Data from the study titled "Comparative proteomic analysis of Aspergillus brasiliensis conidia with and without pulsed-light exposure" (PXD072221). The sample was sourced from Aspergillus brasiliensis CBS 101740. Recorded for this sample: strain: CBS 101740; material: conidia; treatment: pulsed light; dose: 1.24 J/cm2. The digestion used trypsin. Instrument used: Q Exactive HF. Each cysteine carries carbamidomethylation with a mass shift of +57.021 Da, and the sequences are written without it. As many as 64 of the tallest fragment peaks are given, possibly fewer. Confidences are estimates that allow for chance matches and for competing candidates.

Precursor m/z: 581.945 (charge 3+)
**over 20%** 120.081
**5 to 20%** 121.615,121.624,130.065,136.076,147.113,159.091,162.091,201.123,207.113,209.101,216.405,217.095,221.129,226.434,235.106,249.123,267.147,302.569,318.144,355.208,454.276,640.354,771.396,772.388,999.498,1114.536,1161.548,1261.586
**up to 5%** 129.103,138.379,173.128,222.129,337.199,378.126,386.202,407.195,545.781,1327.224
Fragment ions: 147.11 y1, 355.21 y3, 454.28 y4, 640.35 y5, 771.40 y6, 386.20 y6++, 999.50 y8, 1114.54 y9, 1261.59 y10, 235.11 b2, 129.10 y1-H2O, 201.12 y2-NH3, 337.20 y3-H2O, 217.10 b2-H2O, 318.14 b3-H2O, 207.11 a2, 209.10 internal HA, 221.13 internal TF-CO, 249.12 internal TF, 378.13 internal FDD, 120.08 immonium F, 159.09 immonium W
Best match: FSTFFDDLMWVHAK, probability 0.99
PTMs: none; Intensity explained: 74%; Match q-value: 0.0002; Source protein: Cholesterol oxidase (ASPBRDRAFT_204420, A0A1L9URA2); Species: Aspergillus brasiliensis